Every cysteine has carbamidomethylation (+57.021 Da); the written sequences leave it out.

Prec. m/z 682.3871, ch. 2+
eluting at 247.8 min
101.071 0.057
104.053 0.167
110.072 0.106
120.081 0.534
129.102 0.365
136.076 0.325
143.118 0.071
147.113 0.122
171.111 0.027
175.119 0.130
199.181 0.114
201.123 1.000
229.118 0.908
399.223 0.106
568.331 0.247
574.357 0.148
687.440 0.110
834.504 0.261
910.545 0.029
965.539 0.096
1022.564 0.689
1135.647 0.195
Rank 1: DLLGMFIGELKK
ID confidence: 0.99
Lower-ranked matches: none in contention
PTMs: none
Elemental formula: C63H106N14O17S
Monoisotopic mass: 1362.7581 Da
Mass error: +1.1 ppm
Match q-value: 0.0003
Precursor neutral mass: 1362.760 Da
Stretches of unproven order: D1-L2, G8-K11
Assigned peaks: 147.113 = y1, 574.357 = y5, 687.440 = y6, 834.504 = y7, 965.539 = y8, 1022.564 = y9, 1135.647 = y10, 568.331 = y10^2, 229.118 = b2, 399.223 = b4, 129.102 = y1-H2O, 201.123 = a2, 143.118 = internal LG-CO, 171.111 = internal LG, 104.053 = Imm-M, 120.081 = Imm-F

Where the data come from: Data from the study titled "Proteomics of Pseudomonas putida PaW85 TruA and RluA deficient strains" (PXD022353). This one is from Pseudomonas putida KT2440. Sample details: strain: PaW85 (KT2440 isogenic); material: whole cells; genotype: wild type; medium: M9 glucose + casamino acids; time: mid-log phase. Protein digestion was performed with trypsin. Instrument: LTQ Orbitrap XL.